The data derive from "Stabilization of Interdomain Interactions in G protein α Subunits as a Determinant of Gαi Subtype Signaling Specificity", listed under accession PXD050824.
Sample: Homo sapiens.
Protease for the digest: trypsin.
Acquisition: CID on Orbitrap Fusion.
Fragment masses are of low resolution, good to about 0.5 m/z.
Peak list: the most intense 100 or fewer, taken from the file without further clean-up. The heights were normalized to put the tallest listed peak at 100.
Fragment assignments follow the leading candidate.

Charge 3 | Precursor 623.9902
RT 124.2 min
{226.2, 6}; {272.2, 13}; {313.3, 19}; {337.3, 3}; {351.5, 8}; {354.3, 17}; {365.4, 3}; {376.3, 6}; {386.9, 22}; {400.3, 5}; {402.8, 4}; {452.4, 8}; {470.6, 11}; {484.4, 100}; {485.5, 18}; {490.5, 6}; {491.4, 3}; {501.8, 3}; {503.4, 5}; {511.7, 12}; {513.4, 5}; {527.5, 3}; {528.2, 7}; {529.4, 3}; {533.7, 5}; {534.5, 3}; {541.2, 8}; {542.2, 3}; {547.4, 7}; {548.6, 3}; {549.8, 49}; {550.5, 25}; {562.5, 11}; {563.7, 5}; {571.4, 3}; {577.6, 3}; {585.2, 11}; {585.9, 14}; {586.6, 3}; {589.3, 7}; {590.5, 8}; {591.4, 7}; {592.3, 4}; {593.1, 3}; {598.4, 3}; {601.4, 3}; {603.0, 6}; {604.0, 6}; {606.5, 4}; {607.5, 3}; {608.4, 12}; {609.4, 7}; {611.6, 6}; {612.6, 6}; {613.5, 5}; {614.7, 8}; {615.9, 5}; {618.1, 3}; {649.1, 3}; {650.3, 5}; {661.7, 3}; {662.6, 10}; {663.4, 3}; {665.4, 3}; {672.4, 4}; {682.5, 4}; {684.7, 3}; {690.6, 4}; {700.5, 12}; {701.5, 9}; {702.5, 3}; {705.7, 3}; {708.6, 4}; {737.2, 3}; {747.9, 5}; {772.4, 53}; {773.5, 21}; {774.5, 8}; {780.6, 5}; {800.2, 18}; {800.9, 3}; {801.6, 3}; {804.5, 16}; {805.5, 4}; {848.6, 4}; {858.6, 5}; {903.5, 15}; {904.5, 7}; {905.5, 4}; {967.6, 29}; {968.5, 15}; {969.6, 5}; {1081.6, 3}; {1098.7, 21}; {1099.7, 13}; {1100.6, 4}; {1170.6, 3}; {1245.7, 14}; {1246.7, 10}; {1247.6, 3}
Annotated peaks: 272.2 -> y2 | 400.3 -> y3 | 528.2 -> y4 | 313.3 -> y5++ | 772.4 -> y6 | 386.9 -> y6++ | 903.5 -> y7 | 452.4 -> y7++ | 589.3 -> b3 | 804.5 -> b5 | 967.6 -> b6 | 484.4 -> b6++ | 1098.7 -> b7 | 549.8 -> b7++ | 1245.7 -> b8 | 800.2 -> b11++ | 608.4 -> y5-NH3 | 571.4 -> b3-H2O | 529.4 -> y4 M+1 | 773.5 -> y6 M+1 | 805.5 -> b5 M+1 | 904.5 -> y7 M+1 | 968.5 -> b6 M+1 | 1099.7 -> b7 M+1 | 1246.7 -> b8 M+1
Top hit: (+229.16)-M(+15.99)VLTNYMFPQQPR
Reliability: confident, 99%
Could also be: none
Modifications: a TMT 6/10/11-plex tag on the N-terminus and oxidation on M1 | Calculated mass: 1868.9480 Da | Precursor error: +0.4 ppm | Backbone bonds with an ion: 8 of 12 | From protein: Erbin (ERBIN, Q96RT1) | Protein's organism: Homo sapiens | Order taken from the database: M1-L3, T4-N5, P12-R13